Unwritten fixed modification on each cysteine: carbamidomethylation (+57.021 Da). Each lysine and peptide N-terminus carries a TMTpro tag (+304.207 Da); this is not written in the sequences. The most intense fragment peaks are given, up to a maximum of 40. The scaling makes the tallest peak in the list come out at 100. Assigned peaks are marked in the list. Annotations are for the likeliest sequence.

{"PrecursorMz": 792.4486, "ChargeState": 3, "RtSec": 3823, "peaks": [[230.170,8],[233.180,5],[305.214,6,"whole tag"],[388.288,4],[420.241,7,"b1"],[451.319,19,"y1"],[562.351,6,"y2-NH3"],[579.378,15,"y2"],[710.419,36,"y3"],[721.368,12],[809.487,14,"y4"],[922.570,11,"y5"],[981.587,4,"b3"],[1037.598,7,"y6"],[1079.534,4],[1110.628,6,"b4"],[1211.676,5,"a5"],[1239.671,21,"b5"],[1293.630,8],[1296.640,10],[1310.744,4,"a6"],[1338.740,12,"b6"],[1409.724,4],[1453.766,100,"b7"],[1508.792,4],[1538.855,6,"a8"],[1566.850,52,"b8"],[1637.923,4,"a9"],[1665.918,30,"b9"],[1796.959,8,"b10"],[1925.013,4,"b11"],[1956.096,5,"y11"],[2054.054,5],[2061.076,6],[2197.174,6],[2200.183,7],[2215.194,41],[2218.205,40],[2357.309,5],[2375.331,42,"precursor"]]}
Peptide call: DKEEEVDLVMQK
Assignment confidence: 99%
Alternatives: none found
Modifications: only the fixed ones | Formula: C85[13C]21H178N18[15N]6O33S | Calculated monoisotopic mass: 2374.3235 Da | Error: +0.2 ppm | Intensity explained: 72% | Backbone bonds with an ion: 10 of 11 | Neutral mass: 2374.324 Da | Residues whose order the peaks leave open: K2-E3

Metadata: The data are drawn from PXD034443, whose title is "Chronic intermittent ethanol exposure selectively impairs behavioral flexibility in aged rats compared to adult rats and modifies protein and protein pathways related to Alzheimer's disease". The sample was obtained from Rattus norvegicus. Experimental condition: material: hippocampus; time: aged (70 weeks old at start); tmt mix: ethanol gavage and water gavage rats; fraction: 19. The protease used was trypsin. Analysis was carried out on Q Exactive HF.